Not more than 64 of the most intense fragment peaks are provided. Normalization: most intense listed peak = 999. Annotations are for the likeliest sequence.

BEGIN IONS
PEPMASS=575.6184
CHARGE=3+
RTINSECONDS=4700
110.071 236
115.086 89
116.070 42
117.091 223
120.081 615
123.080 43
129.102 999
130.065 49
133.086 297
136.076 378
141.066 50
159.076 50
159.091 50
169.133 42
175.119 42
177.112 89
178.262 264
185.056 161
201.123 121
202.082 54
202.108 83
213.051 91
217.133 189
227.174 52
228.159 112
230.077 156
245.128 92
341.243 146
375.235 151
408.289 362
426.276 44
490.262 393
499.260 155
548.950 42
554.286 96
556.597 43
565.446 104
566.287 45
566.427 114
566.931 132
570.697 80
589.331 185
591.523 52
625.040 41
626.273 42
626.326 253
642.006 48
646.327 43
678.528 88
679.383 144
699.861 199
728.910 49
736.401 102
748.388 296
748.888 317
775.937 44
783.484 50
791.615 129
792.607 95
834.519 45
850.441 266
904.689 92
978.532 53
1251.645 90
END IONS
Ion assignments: 175.119 (y1) | 375.235 (y3) | 490.262 (y4) | 589.331 (y5) | 736.401 (y6) | 850.441 (y7) | 978.532 (y8) | 1251.645 (y10) | 626.326 (y10^2) | 699.861 (y11^2) | 748.388 (y12^2) | 499.260 (y12^3) | 230.077 (b2) | 213.051 (b2-NH3) | 202.082 (a2) | 120.081 (imm F) | 159.091 (imm W) | 748.888 (y12^2 isotope)
What it could be:
#1 DNPFSWKNFVDTVR (prob. 99%)
PTMs: none
Mass error: +0.9 ppm
Backbone bonds with an ion: 10 of 13
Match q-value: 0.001
Source protein: Solute carrier family 12 member 7 (SLC12A7, Q9Y666)
Location: 803-816
Taxon: Homo sapiens
Observed mass: 1723.833 Da
Residues whose order the peaks leave open: D1-N2, S5-W6, T12-V13

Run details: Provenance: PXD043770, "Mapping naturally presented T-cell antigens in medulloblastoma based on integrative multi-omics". This one is from Homo sapiens. Conditions of this sample: material: brain tumor tissue; clinical group: medulloblastoma; extract: HLA class II immunoprecipitation (Tü39 and L243). Digestion: none; peptides measured without protease treatment. The fragmentation method was HCD, and the measurements were made on Orbitrap Fusion Lumos.